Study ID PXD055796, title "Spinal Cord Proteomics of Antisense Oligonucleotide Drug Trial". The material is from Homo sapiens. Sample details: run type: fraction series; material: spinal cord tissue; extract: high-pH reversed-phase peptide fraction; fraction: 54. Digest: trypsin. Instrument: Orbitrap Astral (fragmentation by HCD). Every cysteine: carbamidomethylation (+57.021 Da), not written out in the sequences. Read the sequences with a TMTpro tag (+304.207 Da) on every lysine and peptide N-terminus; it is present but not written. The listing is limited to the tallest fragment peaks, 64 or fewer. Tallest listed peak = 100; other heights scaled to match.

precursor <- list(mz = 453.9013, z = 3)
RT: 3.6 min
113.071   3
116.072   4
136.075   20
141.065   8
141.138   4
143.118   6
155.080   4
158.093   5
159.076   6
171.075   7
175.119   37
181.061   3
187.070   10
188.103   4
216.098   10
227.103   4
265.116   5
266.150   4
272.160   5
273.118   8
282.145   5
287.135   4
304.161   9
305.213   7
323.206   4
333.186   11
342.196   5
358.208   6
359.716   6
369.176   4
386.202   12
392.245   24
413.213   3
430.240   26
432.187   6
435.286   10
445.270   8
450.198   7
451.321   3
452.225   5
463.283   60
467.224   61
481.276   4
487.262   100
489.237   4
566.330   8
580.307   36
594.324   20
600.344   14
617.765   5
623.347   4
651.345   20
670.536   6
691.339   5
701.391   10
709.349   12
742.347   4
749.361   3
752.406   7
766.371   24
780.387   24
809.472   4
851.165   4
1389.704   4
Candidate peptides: {"SAMGELYER": 0.99}
PTMs: only the fixed ones | Calculated mass: 1358.6825 Da | Precursor error: -0.3 ppm | Share of listed intensity explained: 56% | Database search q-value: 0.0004 | Source protein: Neurofilament heavy polypeptide (NEFH, P12036) | Taxon: Homo sapiens | Measured neutral mass: 1358.682 Da
Assigned peaks: 175.119 (y1), 304.161 (y2), 467.224 (y3), 580.307 (y4), 709.349 (y5), 766.371 (y6), 392.245 (b1), 463.283 (b2), 594.324 (b3), 651.345 (b4), 780.387 (b5), 158.093 (y1-NH3), 287.135 (y2-NH3), 450.198 (y3-NH3), 282.145 (y4-NH3^2), 691.339 (y5-H2O), 445.270 (b2-H2O), 435.286 (a2), 566.330 (a3), 623.347 (a4), 159.076 (int. GE-CO), 187.070 (int. GE), 136.075 (Y immonium), 305.213 (tag ion)